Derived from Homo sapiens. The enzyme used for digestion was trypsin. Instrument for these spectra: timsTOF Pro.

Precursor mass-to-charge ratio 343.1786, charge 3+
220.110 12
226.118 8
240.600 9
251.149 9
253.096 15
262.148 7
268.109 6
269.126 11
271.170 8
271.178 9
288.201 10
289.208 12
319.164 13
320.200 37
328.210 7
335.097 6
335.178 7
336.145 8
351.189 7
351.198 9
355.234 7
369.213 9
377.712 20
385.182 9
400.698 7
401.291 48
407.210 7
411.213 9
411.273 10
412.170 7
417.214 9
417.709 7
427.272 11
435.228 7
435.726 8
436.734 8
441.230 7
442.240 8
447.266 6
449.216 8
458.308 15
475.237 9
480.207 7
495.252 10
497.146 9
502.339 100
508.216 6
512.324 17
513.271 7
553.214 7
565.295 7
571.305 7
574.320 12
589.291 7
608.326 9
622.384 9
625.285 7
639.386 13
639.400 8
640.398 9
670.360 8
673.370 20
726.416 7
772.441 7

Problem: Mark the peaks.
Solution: 271.18 = y2-NH3+ | 288.20 = y2+ | 320.20 = y5++ | 377.71 = y6++ | 401.29 = y3+ | 435.23 = y7++ | 435.73 = y7++ M+1 | 502.34 = y4+ | 639.40 = y5+

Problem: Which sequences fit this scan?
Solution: GTDDHTLIR
Estimated probability: 99%

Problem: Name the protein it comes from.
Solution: Annexin A5 (ANXA5, P08758), residues 263 to 271.

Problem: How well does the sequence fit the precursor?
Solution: Theoretical m/z = 343.1771, thus error = +4.4 ppm.

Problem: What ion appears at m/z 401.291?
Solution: The peak at m/z 401.291 belongs to y3+, i.e. the last 3 residues (LIR), charge 1+.